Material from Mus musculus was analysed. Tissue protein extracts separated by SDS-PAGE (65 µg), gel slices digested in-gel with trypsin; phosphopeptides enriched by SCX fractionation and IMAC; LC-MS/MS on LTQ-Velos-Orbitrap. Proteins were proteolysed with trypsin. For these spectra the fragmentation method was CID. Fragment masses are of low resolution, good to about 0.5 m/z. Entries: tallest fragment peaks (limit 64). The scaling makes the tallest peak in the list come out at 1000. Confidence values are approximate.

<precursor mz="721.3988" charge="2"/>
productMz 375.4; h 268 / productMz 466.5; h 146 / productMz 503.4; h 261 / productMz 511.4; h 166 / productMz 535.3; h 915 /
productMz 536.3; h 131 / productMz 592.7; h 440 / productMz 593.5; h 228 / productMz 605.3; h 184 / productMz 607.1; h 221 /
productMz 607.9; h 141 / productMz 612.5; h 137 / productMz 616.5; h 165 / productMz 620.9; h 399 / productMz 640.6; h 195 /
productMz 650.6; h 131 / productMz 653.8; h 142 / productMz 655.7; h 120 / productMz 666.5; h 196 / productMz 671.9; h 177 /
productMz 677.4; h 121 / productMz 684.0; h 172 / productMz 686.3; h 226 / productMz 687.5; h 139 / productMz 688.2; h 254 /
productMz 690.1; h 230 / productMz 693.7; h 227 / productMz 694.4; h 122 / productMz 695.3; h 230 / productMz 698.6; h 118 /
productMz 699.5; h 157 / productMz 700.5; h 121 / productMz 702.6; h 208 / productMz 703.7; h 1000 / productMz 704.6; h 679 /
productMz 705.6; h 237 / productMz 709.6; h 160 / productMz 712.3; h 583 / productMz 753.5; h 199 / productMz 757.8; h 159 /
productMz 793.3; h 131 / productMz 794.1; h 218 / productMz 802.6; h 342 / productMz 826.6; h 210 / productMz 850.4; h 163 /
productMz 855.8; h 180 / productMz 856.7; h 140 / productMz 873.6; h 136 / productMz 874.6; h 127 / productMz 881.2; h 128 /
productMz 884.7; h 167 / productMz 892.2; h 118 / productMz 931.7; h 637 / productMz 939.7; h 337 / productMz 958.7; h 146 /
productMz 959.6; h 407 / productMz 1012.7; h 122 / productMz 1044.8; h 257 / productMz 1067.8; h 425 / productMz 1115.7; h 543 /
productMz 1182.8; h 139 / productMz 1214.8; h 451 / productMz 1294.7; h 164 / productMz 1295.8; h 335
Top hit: VQVALEE[Carbamidomethyl]LQDLK (0.90)
Molecular formula: C63H108N16O22
Mass error: +0.4 ppm
Cleavages seen: 10 of 11
Neutral mass: 1440.783 Da
Stretches of unproven order: V1-Q2
Peak identities:
y3	375.4
y7++	466.5
y4	503.4
b5	511.4
a6	612.5
y5	616.5
b6	640.6
parent-H2O++	712.3
y6	802.6
b7	826.6
y7	931.7
b8	939.7
y8	1044.8
b9	1067.8
y9	1115.7
b10	1182.8
y10	1214.8
b11	1295.8